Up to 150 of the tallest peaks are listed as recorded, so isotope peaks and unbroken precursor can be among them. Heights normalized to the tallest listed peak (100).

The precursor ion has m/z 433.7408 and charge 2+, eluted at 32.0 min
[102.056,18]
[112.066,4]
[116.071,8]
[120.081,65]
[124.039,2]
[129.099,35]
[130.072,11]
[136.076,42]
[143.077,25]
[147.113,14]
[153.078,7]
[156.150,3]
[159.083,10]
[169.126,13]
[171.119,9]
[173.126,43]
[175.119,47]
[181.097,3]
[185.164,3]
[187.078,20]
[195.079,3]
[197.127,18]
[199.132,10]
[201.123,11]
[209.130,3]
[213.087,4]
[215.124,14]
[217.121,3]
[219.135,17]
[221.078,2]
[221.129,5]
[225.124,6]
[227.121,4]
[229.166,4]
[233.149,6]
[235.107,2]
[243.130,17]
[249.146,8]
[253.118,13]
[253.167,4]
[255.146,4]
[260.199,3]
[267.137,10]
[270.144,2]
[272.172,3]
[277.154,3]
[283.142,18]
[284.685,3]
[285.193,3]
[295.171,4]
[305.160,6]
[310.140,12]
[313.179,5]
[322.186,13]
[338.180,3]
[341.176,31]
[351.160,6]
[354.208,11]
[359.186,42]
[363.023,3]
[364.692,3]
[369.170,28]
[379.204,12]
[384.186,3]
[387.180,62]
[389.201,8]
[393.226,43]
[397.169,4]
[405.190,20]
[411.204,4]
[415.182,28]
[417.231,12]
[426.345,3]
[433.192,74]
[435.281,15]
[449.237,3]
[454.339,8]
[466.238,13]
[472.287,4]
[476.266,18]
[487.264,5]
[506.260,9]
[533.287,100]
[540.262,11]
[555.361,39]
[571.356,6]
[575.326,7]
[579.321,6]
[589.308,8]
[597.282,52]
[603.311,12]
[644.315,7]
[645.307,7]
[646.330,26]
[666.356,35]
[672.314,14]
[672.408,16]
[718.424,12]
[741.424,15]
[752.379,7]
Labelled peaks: y1 = 175.119, y4 = 466.238, y5 = 579.321, y6 = 666.356, b2 = 201.123, b3-H2O = 270.144, a2 = 173.126, immonium F = 120.081
Likeliest peptide: SLSIFSGR
ID confidence: 40%
Also possible: TVSLQYR, 20%
Precursor neutral mass: 865.467 Da

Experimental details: The peptides come from proteins digested with trypsin.